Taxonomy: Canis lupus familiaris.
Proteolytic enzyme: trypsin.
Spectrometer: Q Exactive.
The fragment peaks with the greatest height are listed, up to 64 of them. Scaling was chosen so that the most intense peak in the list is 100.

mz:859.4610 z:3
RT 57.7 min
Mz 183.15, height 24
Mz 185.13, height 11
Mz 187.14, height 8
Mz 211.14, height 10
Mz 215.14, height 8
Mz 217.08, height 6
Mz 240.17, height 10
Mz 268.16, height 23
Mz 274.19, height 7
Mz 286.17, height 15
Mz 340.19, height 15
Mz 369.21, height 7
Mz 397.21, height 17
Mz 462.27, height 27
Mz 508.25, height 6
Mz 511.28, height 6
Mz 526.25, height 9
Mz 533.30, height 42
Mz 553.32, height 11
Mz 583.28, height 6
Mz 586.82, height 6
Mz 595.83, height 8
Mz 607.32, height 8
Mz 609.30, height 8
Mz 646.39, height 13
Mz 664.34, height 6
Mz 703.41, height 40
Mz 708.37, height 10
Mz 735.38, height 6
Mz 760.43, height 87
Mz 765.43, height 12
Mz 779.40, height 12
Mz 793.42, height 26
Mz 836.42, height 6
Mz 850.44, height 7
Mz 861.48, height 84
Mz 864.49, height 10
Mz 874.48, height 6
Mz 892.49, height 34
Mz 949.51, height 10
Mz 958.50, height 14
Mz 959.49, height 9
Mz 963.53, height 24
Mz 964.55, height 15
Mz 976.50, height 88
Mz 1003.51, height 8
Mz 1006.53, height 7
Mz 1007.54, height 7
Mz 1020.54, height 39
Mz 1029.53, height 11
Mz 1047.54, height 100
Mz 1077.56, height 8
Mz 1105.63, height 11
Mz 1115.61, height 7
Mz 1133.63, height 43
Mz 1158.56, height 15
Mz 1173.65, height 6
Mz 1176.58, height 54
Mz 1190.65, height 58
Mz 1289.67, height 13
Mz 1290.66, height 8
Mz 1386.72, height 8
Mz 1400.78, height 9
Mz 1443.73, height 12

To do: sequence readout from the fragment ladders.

For precursor m/z 859.4610 and charge 3+: neutral mass 2575.361 Da.

y-ion series, C-terminus onward, starting at 19.018 (water plus a proton):
y2 274.19: +255.17 = a gap, perhaps R + V
y4 462.27: +188.08 = a gap, perhaps G + M, or S + T
y5 533.30: +71.03 = A
y6 646.39: +113.09 = L/I
y7 703.41: +57.02 = G
y8 760.43: +57.02 = G
y9 861.48: +101.05 = T
y10 976.50: +115.02 = D
y11 1047.54: +71.04 = A
y12 1176.58: +129.04 = E
y13 1289.67: +113.09 = L/I
y14 1386.72: +97.05 = P
y15 1443.73: +57.01 = G
Remainder from the last y ion to MH+: 1132.64 = unidentified residues

b ladder as read from the N-terminus, with a proton (1.007) as the base:
b2 185.13: +184.12 = a gap, perhaps A + L/I
b3 286.17: +101.04 = T
b? 793.42: +507.25 = unidentified residues
b? 892.49: +99.07 = V
b? 963.53: +71.04 = A
b? 1020.54: +57.01 = G
b? 1133.63: +113.09 = L/I
b? 1190.65: +57.02 = G
b? 1400.78: +210.13 = a gap, perhaps L/I + P

Result: {184.12}T{507.25}VAGLGPLEADTGGLA{188.08}{255.17}, incomplete where a mass is shown. Leu and Ile weigh the same, so both are written L.

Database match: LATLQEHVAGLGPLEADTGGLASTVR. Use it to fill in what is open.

LA weighs 184.121, for the gap of 184.12.
LQEH weighs 507.244, for the gap of 507.25.
ST weighs 188.080, for the gap of 188.08.
VR weighs 255.170, for the gap of 255.17.
Peptide mass: 2575.361 Da (calculated).

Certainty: secure, 99%
Fragment matches:
1047.54 → y11
976.50 → y10
760.43 → y8
861.48 → y9
1190.65 → b12
1176.58 → y12
1133.63 → b11
533.30 → y5
703.41 → y7
1020.54 → b10
892.49 → b8
462.27 → y4
793.42 → b7
963.53 → b9
183.15 → int. PL-CO
268.16 → b3-H2O
397.21 → b7++
340.19 → int. PLE
286.17 → b3
958.50 → y10-H2O
1289.67 → y13
646.39 → y6
1443.73 → y15
1105.63 → a11
185.13 → b2
1029.53 → y11-H2O
864.49 → a8
211.14 → int. PL
526.25 → int. PLEAD
1400.78 → b14
215.14 → int. TL
595.83 → b12++
187.14 → int. TL-CO
1386.72 → y14
1003.51 → b10-NH3
274.19 → y2
1115.61 → b11-H2O
586.82 → b12-H2O++
874.48 → b8-H2O
217.08 → int. DT